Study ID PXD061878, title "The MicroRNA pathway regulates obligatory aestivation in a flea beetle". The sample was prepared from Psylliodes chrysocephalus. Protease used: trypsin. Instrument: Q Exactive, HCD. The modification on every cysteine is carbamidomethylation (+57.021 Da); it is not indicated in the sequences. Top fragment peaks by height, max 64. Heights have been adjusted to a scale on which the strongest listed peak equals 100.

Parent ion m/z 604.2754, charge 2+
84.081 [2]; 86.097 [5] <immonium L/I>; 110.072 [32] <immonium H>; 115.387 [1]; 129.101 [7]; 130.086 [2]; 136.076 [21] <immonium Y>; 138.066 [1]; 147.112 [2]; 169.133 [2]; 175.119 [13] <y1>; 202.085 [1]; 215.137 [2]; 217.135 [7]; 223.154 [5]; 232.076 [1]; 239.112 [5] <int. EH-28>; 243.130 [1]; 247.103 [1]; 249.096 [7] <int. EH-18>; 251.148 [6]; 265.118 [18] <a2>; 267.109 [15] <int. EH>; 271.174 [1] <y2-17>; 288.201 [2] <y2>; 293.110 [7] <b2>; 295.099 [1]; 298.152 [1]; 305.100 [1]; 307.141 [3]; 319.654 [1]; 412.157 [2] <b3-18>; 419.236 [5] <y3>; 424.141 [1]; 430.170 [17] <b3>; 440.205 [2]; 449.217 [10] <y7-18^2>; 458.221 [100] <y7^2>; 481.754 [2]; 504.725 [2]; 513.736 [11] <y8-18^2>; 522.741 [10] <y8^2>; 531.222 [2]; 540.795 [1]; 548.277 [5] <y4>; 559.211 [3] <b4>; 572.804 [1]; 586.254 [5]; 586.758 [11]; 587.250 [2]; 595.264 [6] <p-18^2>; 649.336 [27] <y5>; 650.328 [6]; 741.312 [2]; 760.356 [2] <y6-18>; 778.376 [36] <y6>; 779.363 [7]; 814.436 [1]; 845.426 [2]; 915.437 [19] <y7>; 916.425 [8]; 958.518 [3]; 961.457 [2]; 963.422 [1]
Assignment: YEHETEMLR
Confidence in the match: high, 99%
Mods: none; Theoretical neutral mass: 1206.5339 Da; Precursor mass error: +1.9 ppm; Matched intensity: 77%; Bonds covered: 8 of 8; Protein match: Uncharacterized protein (PSYICH_LOCUS4319, A0A9P0GB91); Protein positions: 677-685; Organism: Psylliodes chrysocephalus; Neutral mass: 1206.536 Da